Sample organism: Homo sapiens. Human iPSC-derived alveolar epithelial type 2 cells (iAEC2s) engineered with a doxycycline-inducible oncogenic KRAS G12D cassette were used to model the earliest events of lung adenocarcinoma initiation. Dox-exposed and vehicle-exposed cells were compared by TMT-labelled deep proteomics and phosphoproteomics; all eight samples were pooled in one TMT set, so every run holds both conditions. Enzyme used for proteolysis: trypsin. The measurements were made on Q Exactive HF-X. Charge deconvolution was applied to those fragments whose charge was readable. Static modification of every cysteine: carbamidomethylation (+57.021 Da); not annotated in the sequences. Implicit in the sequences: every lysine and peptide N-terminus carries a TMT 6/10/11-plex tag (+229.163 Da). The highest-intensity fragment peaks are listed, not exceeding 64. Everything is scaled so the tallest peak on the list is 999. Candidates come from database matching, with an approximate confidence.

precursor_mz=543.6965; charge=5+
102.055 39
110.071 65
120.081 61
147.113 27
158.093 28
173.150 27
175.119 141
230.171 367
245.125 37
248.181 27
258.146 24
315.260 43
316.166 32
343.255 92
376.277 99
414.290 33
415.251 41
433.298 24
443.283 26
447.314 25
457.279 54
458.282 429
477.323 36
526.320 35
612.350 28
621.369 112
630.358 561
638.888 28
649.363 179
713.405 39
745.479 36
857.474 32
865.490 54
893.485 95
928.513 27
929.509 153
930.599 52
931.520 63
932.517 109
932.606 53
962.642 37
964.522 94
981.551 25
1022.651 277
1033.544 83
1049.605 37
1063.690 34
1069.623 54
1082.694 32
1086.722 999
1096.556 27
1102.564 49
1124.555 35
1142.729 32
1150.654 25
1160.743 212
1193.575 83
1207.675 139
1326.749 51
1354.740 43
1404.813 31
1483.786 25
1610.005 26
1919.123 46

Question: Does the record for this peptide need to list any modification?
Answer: Negative.

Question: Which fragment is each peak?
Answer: 102.055: Imm-E; 110.071: Imm-H; 120.081: Imm-F; 230.171: cleaved tag; 316.166: int. PFA; 376.277: y1; 415.251: b2; 477.323: y2; 621.369: a4; 649.363: b4; 865.490: a6; 893.485: b6; 962.642: y4; 964.522: b7; 1063.690: y5; 1096.556: a8; 1124.555: b8; 1142.729: y6-H2O; 1160.743: y6; 1193.575: b9-H2O; 1404.813: y8

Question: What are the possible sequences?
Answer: ANPHPFACSVEDPTKQTK
Estimated confidence: 99%
Close rivals: none in contention